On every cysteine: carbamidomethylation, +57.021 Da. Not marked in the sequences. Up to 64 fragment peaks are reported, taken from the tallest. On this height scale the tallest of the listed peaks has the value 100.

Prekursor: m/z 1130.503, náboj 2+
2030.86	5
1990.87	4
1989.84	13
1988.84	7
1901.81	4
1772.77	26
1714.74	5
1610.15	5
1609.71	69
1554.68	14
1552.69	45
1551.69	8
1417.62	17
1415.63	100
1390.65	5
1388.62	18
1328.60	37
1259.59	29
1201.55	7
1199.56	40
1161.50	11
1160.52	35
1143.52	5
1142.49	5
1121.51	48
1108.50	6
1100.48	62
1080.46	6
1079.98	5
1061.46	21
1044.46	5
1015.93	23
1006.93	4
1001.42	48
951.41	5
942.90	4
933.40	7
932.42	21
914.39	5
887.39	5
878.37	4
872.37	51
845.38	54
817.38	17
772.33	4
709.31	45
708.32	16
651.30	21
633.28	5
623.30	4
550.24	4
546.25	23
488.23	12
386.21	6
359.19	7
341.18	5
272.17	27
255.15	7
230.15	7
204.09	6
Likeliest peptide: TKEEYGHSEVVEYYCNPR
Reliability: very high
Elemental formula: C98H142N26O34S
Monoisotopic mass: 2258.9902 Da
Bond coverage: 16 of 17
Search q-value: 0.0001
Source protein: Complement factor H (CFH, P08603)
Precursor neutral mass: 2258.991 Da
Residues whose order the peaks leave open: P17-R18
Peak identities: y2 272.17; y3 386.21; y4 546.25; y5 709.31; y6 872.37; y7 1001.42; y8 1100.48; y9 1199.56; y10 1328.60; y11 1415.63; y12 1552.69; y13 1609.71; y14 1772.77; y15 1901.81; y15++ 951.41; y16 2030.86; y16++ 1015.93; y17++ 1079.98; b2 230.15; b3 359.19; b4 488.23; b5 651.30; b6 708.32; b7 845.38; b8 932.42; b9 1061.46; b10 1160.52; b11 1259.59; b12 1388.62; b13 1551.69; b14 1714.74; b16 1988.84; y2-NH3 255.15; y14-NH3++ 878.37; y15-NH3++ 942.90; y16-H2O++ 1006.93; b3-H2O 341.18; b5-H2O 633.28; b8-H2O 914.39; a5 623.30; prec-H2O++ 1121.51; b16 M+1 1989.84

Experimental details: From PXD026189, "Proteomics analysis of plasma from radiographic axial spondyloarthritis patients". Organism(s): Homo sapiens. Sample details: material: depleted plasma; treatment: adalimumab; clinical group: axial spondyloarthritis, non-responder. The proteins underwent trypsin digestion. Acquisition was done on Q Exactive HF.